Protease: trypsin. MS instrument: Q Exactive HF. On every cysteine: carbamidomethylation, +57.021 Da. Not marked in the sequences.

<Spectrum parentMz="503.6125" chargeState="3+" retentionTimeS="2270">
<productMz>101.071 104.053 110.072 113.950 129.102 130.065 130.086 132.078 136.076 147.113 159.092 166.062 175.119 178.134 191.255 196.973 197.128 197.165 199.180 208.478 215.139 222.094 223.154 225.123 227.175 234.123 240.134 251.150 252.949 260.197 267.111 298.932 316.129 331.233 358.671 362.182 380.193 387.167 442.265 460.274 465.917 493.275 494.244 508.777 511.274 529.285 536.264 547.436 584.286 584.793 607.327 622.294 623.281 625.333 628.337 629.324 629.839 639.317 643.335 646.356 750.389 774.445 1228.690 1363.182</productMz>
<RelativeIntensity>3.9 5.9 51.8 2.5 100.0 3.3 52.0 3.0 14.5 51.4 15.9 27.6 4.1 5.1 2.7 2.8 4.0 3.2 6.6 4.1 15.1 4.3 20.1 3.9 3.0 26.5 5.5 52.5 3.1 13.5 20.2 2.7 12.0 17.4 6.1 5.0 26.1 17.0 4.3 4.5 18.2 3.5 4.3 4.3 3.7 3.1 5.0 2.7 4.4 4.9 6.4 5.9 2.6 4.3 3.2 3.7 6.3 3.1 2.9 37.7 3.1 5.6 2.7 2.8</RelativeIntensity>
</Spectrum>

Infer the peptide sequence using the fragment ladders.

The 3+ precursor at m/z 503.6125 corresponds to a neutral mass of 1507.816 Da.

The y series goes from the C-terminus, and its starting value is water plus a proton (19.018):
y1 147.113: +128.095 = K
y2 260.197: +113.084 = L/I
y3 331.233: +71.036 = A
y4 460.274: +129.041 = E
y5 646.356: +186.082 = W
y6 774.445: +128.089 = K
Last y ion to whole peptide (MH+): 734.38 = an unresolved gap

b ions: N-terminus first, starting mass one proton (1.007):
b2 251.150: +250.143 = a gap that could be H + L/I
b3 380.193: +129.043 = E
b4 493.275: +113.082 = L/I
b5 607.327: +114.052 = N

Across the two ladders, b 607.327 to the complement of y 774.445: 128.06 = Q

Result: <gap 250.143>ELNQKWEALK, incomplete where a mass is shown. I and L are not distinguished.

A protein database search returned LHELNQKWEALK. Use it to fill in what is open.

250.143: LH, 250.143 by calculation
The peptide's calculated mass is 1507.815 Da.

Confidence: very strong, 99%
Assignments: 129.102 is y1-H2O, 251.150 is b2, 130.086 is y1-NH3, 110.072 is imm. H, 147.113 is y1, 646.356 is y5, 380.193 is b3, 267.111 is int HE, 223.154 is a2, 465.917 is y11+++, 331.233 is y3, 387.167 is int WEA, 159.092 is imm. W, 260.197 is y2, 316.129 is int WE, 607.327 is b5, 629.839 is y10++, 774.445 is y6, 362.182 is b3-H2O, 460.274 is y4, 508.777 is y8++, 442.265 is y4-H2O, 101.071 is imm. Q, 629.324 is y5-NH3, 493.275 is b4, 628.337 is y5-H2O